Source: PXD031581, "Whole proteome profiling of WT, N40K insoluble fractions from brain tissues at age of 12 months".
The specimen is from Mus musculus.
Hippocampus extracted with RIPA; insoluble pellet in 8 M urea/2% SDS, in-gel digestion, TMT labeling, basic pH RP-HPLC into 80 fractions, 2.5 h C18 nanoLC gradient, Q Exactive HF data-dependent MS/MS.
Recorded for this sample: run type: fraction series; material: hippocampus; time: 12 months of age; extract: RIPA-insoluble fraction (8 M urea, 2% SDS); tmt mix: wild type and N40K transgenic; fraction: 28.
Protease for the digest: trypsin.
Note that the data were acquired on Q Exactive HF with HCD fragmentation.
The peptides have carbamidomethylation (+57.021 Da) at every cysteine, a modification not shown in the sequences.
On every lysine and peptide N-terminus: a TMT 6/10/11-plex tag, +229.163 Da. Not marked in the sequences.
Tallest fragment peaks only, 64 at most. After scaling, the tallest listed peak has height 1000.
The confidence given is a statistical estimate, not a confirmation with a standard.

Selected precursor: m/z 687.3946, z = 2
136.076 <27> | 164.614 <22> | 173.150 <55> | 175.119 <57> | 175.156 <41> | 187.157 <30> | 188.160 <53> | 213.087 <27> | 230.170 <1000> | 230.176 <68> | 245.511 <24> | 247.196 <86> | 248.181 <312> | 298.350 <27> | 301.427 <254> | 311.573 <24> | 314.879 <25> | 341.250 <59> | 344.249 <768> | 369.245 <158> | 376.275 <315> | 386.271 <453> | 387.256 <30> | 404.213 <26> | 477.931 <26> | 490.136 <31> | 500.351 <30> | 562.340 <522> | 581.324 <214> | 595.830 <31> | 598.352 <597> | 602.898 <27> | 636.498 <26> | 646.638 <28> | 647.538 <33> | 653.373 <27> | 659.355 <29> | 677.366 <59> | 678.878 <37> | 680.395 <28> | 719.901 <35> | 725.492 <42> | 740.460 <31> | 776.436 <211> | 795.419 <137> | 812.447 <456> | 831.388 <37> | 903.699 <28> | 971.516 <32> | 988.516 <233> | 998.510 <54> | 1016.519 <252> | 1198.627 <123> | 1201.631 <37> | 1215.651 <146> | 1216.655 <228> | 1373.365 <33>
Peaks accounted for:
  376.275 y1 +K
  562.340 y3 +GE
  677.366 y4 +D
  776.436 y5 +V
  988.516 y7 +PD
  386.271 b1 +R
  598.352 b3 +PD
  812.447 b5 +VD
  998.510 b7 +GE
  659.355 y4-18
  581.324 b3-17
  680.395 b4-17
  795.419 b5-17
  678.878 precursor-17^2
  213.087 internal PD
  230.170 intact tag
Call: RPDVDGEK (almost certain, 99%)
PTMs: only the fixed ones
Intensity explained: 56%
Source protein: Small ribosomal subunit protein bS1m (Mrps28, Q9CY16)
Species: Mus musculus
Precursor neutral mass: 1372.775 Da
Residues whose order the peaks leave open: P2-D3, G6-E7